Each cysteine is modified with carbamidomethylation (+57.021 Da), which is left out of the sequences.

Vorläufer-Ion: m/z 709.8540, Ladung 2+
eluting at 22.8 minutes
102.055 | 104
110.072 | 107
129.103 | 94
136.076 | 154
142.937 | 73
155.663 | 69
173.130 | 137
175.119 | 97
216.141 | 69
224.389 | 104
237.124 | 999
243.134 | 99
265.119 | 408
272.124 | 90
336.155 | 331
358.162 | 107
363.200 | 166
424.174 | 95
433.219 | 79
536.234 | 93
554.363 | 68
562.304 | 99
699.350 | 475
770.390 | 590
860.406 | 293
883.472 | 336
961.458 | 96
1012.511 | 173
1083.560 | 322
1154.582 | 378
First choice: TYAAEIAHNVSSR
Estimated confidence: confident, 99%
Other possibilities: none
Modified residues: none; Chemical formula: C60H95N19O21; Cleavages seen: 7 of 12; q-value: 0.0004; Order taken from the database: T1-Y2, H8-S12
Peak identities:
175.119	y1
699.350	y6
770.390	y7
883.472	y8
1012.511	y9
1083.560	y10
1154.582	y11
265.119	b2
336.155	b3
536.234	b5
237.124	a2
243.134	EI internal
272.124	AAE internal
102.055	imm E
110.072	imm H
136.076	imm Y

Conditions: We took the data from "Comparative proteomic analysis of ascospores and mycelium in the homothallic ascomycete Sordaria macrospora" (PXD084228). Sample species: Sordaria macrospora. Experimental condition: genotype: wild type; medium: SWG medium. Digested with trypsin. Instrument = Q Exactive HF; fragmentation = HCD.